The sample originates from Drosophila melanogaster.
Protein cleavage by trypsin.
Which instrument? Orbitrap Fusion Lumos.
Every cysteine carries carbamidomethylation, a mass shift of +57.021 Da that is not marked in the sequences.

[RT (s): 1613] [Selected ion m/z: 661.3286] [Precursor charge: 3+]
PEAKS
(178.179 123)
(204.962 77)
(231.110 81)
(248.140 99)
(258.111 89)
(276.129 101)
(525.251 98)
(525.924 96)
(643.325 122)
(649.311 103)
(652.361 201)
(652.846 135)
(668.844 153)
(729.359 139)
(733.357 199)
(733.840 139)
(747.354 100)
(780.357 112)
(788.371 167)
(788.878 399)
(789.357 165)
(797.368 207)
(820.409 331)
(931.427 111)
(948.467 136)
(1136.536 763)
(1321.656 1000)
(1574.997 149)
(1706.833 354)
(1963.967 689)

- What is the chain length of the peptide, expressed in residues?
  Peptide length = 17 residues.

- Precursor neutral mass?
  1980.964 Da, from (m/z − 1.00728) × 3.

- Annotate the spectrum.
  248.140: a2, 276.129: b2, 525.251: y9 2+, 668.844: y12 2+, 729.359: b6-H2O, 733.357: y13 2+, 747.354: b6, 788.371: y14-H2O 2+, 788.878: y14-NH3 2+, 797.368: y14 2+, 820.409: y7, 931.427: y8-NH3, 948.467: y8, 1136.536: y10, 1706.833: y15

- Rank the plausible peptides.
  QFIQETVSTQTEDEAKK
Confidence: 0.99